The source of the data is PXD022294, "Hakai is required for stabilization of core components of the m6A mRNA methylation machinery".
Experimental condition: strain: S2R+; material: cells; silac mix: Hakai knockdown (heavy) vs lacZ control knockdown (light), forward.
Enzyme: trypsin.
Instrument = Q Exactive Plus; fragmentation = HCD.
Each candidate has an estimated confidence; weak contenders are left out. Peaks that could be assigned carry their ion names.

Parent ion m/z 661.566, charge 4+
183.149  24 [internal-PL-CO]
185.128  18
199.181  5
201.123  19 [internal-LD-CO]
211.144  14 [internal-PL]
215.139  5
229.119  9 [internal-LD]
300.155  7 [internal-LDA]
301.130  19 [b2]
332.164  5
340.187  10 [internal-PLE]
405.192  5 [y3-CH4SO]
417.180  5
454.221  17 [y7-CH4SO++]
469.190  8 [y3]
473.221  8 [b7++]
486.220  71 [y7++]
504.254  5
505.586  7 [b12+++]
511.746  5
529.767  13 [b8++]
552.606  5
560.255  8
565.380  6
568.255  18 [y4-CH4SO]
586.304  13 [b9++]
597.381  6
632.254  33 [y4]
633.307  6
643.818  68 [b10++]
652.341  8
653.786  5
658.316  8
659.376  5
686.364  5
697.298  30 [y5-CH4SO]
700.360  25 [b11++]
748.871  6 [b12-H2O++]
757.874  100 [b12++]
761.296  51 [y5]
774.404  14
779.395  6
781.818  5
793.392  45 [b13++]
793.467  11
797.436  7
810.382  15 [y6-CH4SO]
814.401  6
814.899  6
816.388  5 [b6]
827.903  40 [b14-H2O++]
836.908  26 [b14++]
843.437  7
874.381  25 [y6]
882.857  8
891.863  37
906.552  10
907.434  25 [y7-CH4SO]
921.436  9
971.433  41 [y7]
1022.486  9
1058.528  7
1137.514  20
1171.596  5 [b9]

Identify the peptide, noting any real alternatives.
YHQHLHELLDLDASPLEYM[Oxidation]M[Oxidation]R
Confidence: 0.99
Close rivals: none in contention

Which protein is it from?
ATP-binding cassette sub-family F member 2 (Dmel\CG9281, Q9VXR5), residues 455 to 475 (shared; other genes: 1).

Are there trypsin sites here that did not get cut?
There are none.

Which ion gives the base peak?
That's b12++ at m/z 757.874, in other words the first 12 residues (YHQHLHELLDLD), charge 2+.

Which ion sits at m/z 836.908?
m/z 836.908 is identified as b14++, representing the first 14 residues (YHQHLHELLDLDAS), charge 2+.